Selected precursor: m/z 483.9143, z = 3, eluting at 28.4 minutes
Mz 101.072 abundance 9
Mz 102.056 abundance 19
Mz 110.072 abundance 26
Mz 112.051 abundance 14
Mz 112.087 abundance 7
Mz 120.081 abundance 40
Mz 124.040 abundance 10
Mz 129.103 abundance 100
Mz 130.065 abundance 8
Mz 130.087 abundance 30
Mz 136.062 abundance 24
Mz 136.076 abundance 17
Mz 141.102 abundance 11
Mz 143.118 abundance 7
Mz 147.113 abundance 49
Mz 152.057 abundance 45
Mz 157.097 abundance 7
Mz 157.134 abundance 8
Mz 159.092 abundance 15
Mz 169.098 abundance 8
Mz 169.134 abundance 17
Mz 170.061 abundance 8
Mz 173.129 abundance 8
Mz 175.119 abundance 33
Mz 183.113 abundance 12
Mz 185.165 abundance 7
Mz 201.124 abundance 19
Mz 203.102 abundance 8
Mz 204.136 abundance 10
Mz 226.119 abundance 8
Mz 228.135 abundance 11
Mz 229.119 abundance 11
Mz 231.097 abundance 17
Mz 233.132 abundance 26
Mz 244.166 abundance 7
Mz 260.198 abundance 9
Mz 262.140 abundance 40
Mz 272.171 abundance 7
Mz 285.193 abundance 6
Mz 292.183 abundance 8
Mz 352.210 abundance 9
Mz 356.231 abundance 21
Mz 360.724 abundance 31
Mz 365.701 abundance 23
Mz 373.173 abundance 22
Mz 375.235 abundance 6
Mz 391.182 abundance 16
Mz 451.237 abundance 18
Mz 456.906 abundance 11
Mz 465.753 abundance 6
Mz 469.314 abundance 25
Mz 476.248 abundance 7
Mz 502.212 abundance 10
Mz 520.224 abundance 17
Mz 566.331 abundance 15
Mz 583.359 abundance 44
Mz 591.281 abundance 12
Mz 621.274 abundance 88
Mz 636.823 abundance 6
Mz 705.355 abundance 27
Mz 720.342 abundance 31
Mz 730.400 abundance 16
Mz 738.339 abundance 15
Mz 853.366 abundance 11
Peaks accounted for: 147.113 = y1 +K, 262.140 = y2 +D, 391.182 = y3 +E, 520.224 = y4 +E, 621.274 = y5 +T, 720.342 = y6 +V, 285.193 = b3 +KGV, 356.231 = b4 +A, 469.314 = b5 +I, 583.359 = b6 +N, 292.183 = b6^2, 730.400 = b7 +M(+15.99), 365.701 = b7^2, 465.753 = b9^2 +VT, 129.103 = y1-H2O, 130.087 = y1-NH3, 373.173 = y3-H2O, 502.212 = y4-H2O, 169.098 = b2-NH3, 566.331 = b6-NH3, 228.135 = int(GVA), 102.056 = imm(E)
Peptide call: KGVAINM(+15.99)VTEEDK (confident, 99%)
Modifications: oxidation on M7 | Formula: C60H104N16O23S | Mass error: +2.0 ppm | Matched intensity: 50% | Bond coverage: 10 of 12 | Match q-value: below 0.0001 | Source protein: Eukaryotic initiation factor 4A-I (EIF4A1, P60842) | Position in protein: 369-381 | Taxon: Homo sapiens | Measured neutral mass: 1448.721 Da

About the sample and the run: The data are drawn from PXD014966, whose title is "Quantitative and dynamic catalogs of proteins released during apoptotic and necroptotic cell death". Biological source: Homo sapiens. Sample conditions: treatment: vehicle (DMSO); time: 7 h; method: label-free. Protease for the digest: trypsin. Fragmentation mode: HCD.